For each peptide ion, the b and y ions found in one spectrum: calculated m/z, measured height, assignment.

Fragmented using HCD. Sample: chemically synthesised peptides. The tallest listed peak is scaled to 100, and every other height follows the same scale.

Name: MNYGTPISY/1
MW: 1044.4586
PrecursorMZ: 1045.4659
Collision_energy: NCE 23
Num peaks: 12
246.091 2 b2
269.113 3 y2
409.154 2 b3
466.175 1 b4
479.250 100 y4
567.223 16 b5
580.298 6 y5
637.319 3 y6
664.276 2 b6
777.360 16 b7
800.383 8 y7
864.392 6 b8

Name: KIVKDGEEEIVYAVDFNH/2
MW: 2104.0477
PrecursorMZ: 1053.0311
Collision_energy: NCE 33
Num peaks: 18
156.077 100 y1
242.186 6 b2
270.120 38 y2
341.255 17 b3
417.188 19 y3
469.350 6 b4
514.767 5 b9^2+
532.215 26 y4
571.309 5 b10^2+
584.377 6 b5
620.843 5 b11^2+
631.283 10 y5
702.321 11 y6
770.441 5 b7
865.384 11 y7
899.483 4 b8
964.452 5 y8
1028.526 10 b9

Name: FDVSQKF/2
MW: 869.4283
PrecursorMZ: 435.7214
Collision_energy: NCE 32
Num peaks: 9
166.086 33 y1
263.103 100 b2
294.181 93 y2
362.171 3 b3
422.240 15 y3
509.272 58 y4
608.340 44 y5
705.357 5 b6
723.367 49 y6

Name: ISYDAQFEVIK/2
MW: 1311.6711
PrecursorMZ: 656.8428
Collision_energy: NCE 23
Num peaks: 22
147.113 17 y1
201.123 66 b2
260.197 13 y2
359.265 9 y3
364.187 2 b3
417.740 1 y7^2+
479.214 16 b4
488.308 11 y4
550.251 5 b5
556.785 67 y9^2+
600.301 13 y10^2+
635.376 24 y5
678.309 5 b6
763.435 29 y6
825.378 3 b7
834.472 44 y7
949.499 68 y8
954.420 3 b8
1053.489 7 b9
1112.562 100 y9
1166.573 4 b10
1199.594 80 y10

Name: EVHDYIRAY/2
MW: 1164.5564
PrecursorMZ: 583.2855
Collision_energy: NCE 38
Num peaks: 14
182.081 6 y1
253.118 2 y2
366.177 9 b3
409.219 12 y3
457.230 1 b7^2+
469.230 62 y7^2+
481.204 3 b4
492.749 4 b8^2+
518.764 2 y8^2+
522.303 20 y4
644.267 2 b5
685.367 66 y5
800.394 100 y6
937.453 25 y7

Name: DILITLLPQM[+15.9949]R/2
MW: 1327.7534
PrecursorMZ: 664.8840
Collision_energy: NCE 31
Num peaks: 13
175.119 4 y1
229.118 100 b2
330.679 2 y5^2+
342.202 77 b3
455.286 10 b4
547.266 84 y4
556.334 23 b5
660.350 37 y5
669.418 17 b6
773.434 23 y6
874.482 67 y7
987.566 19 y8
1100.650 5 y9